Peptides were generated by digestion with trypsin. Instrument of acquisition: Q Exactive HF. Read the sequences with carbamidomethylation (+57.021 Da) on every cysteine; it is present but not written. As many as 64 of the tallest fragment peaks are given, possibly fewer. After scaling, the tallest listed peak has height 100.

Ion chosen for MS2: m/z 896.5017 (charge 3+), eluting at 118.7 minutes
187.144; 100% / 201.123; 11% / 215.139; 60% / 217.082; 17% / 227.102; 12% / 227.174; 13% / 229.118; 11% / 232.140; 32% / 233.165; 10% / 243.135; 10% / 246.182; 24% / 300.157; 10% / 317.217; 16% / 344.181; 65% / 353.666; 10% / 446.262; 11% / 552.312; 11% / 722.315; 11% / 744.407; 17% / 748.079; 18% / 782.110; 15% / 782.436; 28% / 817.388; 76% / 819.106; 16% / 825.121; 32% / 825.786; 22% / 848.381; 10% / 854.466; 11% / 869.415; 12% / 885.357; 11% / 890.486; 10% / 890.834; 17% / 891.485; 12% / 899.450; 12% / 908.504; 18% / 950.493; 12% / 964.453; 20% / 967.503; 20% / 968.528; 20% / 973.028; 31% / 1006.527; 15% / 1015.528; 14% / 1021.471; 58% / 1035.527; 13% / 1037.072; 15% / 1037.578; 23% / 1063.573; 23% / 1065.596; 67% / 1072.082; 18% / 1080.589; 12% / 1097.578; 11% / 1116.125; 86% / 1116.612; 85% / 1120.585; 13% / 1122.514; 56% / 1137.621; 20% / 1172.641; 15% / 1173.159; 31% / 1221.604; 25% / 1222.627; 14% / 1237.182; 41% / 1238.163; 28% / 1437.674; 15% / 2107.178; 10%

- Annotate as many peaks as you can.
  - y2 +VK, 246.182
- y3 +A, 317.217
- y4 +E, 446.262
- y17^2, 908.504
- y18^2 +E, 973.028
- y19^2 +K, 1037.072
- y20^2 +G, 1065.596
- y21^2 +T, 1116.125
- y22^2 +I, 1172.641
- y22^3, 782.110
- y23^2 +E, 1237.182
- y23^3, 825.121
- b2 +TI, 215.139
- b3 +E, 344.181
- b19^2, 1015.528
- b20^2 +I, 1072.082
- b8-H2O, 854.466
- b9-NH3, 968.528
- b19-H2O^2, 1006.527
- b20-NH3^2, 1063.573
- a2, 187.144
- precursor-H2O^3, 890.486
- precursor-NH3^3, 890.834
- int(IS), 201.123
- int(DT), 217.082
- int(VE), 229.118
- int(IE), 243.135
- int(VEA), 300.157
- y19^2+i, 1037.578

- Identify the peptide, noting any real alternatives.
  TIEITGKEISNALRDTVSTIVEAVK [0.99]